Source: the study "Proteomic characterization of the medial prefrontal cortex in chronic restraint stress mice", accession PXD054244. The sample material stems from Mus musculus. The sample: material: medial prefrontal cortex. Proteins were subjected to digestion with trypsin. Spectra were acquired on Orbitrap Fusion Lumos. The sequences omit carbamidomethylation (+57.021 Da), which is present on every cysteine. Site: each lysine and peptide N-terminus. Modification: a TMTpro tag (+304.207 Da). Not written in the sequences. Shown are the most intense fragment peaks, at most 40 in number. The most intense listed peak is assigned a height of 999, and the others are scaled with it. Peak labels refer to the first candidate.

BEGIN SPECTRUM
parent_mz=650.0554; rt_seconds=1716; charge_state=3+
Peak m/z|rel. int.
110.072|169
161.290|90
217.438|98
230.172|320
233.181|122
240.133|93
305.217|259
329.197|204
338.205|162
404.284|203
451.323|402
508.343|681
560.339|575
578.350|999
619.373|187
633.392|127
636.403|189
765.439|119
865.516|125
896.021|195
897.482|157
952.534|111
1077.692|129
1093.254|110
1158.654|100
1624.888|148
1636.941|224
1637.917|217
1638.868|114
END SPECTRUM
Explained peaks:
451.323	y1
508.343	y2
636.403	y3
865.516	y5
404.284	b1
578.350	b3
619.373	y3-NH3
560.339	b3-H2O
305.217	intact tag
Sequence: VSSPPPTITQQGK, 0.99
Molecular formula: C74[13C]14H148N18[15N]4O26; Matched intensity: 55%; Backbone bonds with an ion: 6 of 12; Order taken from the database: P4-I8, T9-Q10